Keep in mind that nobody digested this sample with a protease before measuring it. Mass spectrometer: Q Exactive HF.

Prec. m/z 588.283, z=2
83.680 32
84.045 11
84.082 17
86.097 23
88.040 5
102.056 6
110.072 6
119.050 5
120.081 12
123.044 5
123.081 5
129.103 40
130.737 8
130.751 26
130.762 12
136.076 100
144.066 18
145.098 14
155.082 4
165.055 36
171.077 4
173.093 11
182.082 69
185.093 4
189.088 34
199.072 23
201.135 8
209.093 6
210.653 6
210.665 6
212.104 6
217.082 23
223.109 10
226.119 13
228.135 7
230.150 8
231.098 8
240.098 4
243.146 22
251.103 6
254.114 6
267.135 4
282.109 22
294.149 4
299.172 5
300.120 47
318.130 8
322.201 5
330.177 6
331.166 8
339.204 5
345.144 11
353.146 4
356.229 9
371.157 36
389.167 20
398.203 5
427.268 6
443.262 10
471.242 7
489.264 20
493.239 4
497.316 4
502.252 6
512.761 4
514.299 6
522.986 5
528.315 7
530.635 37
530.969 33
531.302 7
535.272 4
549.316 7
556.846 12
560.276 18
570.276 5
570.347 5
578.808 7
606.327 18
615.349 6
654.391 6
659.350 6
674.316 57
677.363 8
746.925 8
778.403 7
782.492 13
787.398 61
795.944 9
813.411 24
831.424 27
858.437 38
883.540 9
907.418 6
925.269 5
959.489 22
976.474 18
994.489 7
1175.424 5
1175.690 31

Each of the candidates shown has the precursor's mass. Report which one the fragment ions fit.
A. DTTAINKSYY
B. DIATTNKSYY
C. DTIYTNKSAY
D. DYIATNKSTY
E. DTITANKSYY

A, i.e. DTTAINKSYY. The b and y ions that match come to 13 for A, 7 for B, 5 for C, 2 for D and 9 for E.

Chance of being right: 99%
Assigned peaks: 84.08 K-17 immonium, 86.10 L/I immonium, 88.04 a1, 136.08 Y immonium, 145.10 int TA-28, 155.08 int TA-18, 173.09 int TA, 182.08 y1, 189.09 a2, 199.07 b2-18, 217.08 b2, 223.11 int SY-28, 228.14 int IN, 243.15 int NK, 251.10 int SY, 299.17 int AIN, 300.12 b3-18, 318.13 b3, 330.18 int NKS, 345.14 y2, 356.23 int INK, 371.16 b4-18, 389.17 b4, 427.27 int AINK, 443.26 int INKS, 471.24 y8-18^2, 493.24 int NKSY, 502.25 b5, 560.28 y4, 674.32 y5, 787.40 y6, 813.41 b8-18, 831.42 b8, 858.44 y7, 959.49 y8, 976.47 b9-18, 994.49 b9